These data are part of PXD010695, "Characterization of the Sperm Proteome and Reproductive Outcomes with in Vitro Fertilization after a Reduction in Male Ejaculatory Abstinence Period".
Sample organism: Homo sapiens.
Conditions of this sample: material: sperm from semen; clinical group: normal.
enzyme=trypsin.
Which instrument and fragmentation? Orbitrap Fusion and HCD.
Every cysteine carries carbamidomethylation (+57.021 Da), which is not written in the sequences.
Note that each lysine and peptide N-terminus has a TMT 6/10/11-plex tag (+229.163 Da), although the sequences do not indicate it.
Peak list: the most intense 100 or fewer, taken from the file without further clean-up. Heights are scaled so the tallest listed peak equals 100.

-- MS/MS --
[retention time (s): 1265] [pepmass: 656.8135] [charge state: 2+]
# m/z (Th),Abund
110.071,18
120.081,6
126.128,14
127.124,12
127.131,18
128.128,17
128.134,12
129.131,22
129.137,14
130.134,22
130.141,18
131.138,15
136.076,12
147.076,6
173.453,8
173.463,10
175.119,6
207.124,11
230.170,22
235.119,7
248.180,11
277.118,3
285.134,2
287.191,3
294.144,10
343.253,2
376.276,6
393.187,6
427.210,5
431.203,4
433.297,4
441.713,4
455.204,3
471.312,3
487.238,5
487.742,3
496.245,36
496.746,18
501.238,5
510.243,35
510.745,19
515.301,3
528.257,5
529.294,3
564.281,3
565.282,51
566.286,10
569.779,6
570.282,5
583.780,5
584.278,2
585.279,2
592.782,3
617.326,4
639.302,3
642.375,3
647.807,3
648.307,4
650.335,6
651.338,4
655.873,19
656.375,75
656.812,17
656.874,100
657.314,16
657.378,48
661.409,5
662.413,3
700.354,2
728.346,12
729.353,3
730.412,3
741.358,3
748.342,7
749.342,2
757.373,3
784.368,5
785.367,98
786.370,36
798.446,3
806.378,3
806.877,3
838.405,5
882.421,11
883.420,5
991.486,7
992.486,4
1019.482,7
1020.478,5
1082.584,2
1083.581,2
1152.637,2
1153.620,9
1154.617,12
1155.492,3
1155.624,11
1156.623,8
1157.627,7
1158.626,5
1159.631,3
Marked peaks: y1 at 147.076, y2 at 294.144, y3 at 431.203, y4 at 528.257, y5 at 585.279, y6 at 748.342, b1 at 287.191, b3 at 565.282, b4 at 728.346, b5 at 785.367, b6 at 882.421, b7 at 1019.482, b7²⁺ at 510.243, b8²⁺ at 583.780, y2-NH3 at 277.118, b7-H2O²⁺ at 501.238, a4 at 700.354, a5 at 757.373, a7 at 991.486, prec-H2O²⁺ at 647.807, prec²⁺ at 656.812, internal-PH-CO at 207.124, internal-PH at 235.119, internal-HF at 285.134, internal-YGPH at 455.204, immonium H at 110.071, immonium F at 120.081, immonium Y at 136.076, cleaved tag at 230.170, reporter ion at 126.128, reporter ion at 127.124, reporter ion at 127.131, reporter ion at 128.128, reporter ion at 128.134, reporter ion at 129.131, reporter ion at 129.137, reporter ion at 130.134, reporter ion at 130.141, reporter ion at 131.138, b7²⁺ iso1 at 510.745, b3 iso1 at 566.286, b8²⁺ iso1 at 584.278, prec-H2O²⁺ iso1 at 648.307, prec²⁺ iso1 at 657.314, b4 iso1 at 729.353, y6 iso1 at 749.342, b5 iso1 at 786.370, b6 iso1 at 883.420, a7 iso1 at 992.486, b7 iso1 at 1020.478
Candidates, best first:
1. GYDYGPHFQ (confidence 0.99)
Modified residues: only the fixed ones | Chemical formula: C59[13C]4H82N13[15N]O17 | Calculated mass: 1311.6087 Da | Observed mass: 1311.612 Da